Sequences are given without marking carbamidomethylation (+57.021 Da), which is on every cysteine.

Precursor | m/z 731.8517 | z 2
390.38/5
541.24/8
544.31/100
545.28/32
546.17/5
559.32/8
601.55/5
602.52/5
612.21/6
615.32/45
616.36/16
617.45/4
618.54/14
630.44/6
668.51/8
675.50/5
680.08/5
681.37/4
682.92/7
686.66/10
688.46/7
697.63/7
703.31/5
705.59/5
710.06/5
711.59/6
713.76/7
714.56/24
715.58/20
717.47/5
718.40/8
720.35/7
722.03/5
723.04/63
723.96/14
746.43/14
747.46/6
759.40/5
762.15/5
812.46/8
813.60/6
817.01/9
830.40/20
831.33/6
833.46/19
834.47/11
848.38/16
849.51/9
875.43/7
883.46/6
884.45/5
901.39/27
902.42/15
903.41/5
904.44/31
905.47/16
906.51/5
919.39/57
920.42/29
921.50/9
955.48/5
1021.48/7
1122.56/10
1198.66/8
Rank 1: TAADTVASMAPGNTR
Confidence in the match: 0.99
Modified residues: none; Molecular formula: C58H99N19O23S; Mass error: +0.4 ppm; Cleavages seen: 6 of 14; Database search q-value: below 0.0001; Order not shown by the fragments: A2-V6, P11-R15
Labelled peaks:
| m/z | ion |
|---|---|
| 544.31 | y5 |
| 615.32 | y6 +A |
| 746.43 | y7 +M |
| 833.46 | y8 +S |
| 904.44 | y9 +A |
| 681.37 | y14++ |
| 559.32 | b6 |
| 630.44 | b7 +A |
| 717.47 | b8 +S |
| 848.38 | b9 +M |
| 919.39 | b10 +A |
| 541.24 | b6-H2O |
| 612.21 | b7-H2O |
| 830.40 | b9-H2O |
| 901.39 | b10-H2O |
| 723.04 | precursor-H2O++ |
| 545.28 | y5 13C |
| 616.36 | y6 13C |
| 747.46 | y7 13C |
| 831.33 | b9-H2O 13C |
| 834.47 | y8 13C |
| 849.51 | b9 13C |
| 902.42 | b10-H2O 13C |
| 905.47 | y9 13C |
| 920.42 | b10 13C |

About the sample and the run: Sample species: Magallana gigas. Sample conditions: material: gill mitochondria; extract: phosphoprotein-enriched mitochondrial proteins. The peptides come from proteins digested with trypsin. Expect fragment mass errors of up to 0.5 m/z.